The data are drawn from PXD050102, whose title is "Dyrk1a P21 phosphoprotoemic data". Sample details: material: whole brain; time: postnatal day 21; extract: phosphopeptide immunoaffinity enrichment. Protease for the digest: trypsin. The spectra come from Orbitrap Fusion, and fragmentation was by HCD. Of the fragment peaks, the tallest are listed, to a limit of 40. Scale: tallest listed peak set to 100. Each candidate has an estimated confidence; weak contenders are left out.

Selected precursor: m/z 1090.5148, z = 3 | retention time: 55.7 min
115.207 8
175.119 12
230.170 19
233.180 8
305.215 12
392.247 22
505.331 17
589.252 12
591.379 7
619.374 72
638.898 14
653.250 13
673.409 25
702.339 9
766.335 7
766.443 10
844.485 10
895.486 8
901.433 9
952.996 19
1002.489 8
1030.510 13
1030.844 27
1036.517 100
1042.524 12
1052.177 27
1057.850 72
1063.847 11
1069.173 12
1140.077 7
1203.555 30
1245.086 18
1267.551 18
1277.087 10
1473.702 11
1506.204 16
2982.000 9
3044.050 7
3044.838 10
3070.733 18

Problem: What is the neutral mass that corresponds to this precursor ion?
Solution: It is 3268.523 Da, since (m/z − 1.00728) × 3 gives that value.

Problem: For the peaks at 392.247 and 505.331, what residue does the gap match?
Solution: The observed gap, 113.084, agrees with the residue mass of leucine or isoleucine (L/I), 113.084.

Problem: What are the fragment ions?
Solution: 175.12 = y1 +R, 653.25 = y5, 766.34 = y6 +L, 1267.55 = y12, 392.25 = b1 +(+304.21)-S, 505.33 = b2 +L, 619.37 = b3 +N, 844.49 = b5 +PQ, 638.90 = b6++ +K(+304.21), 589.25 = y5-CH4SO, 702.34 = y6-CH4SO, 901.43 = y8-CH4SO, 1203.56 = y12-CH4SO, 1277.09 = y21-H3PO4++, 673.41 = b7-H3PO4++, 766.44 = b9-H3PO4++, 895.49 = b11-H3PO4++, 953.00 = b12-H3PO4++, 591.38 = a3, 1057.85 = prec-H3PO4+++, 1069.17 = prec-CH4SO+++, 305.22 = whole tag

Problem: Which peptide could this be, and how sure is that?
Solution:
#1 (+304.21)-SLNPQK(+304.21)S(+79.97)GEEEDSGSAAQLGM(+15.99)C(+57.02)NR (prob. 99%)

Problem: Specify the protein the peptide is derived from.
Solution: Huntingtin (Htt, P42859), residues 1847 to 1870.

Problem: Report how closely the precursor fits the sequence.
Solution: Theory gives m/z 1090.5068; the error is then +7.3 ppm.

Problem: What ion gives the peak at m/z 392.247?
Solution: At m/z 392.247 the ion is b1, which denotes the first residue (S), charge 1+.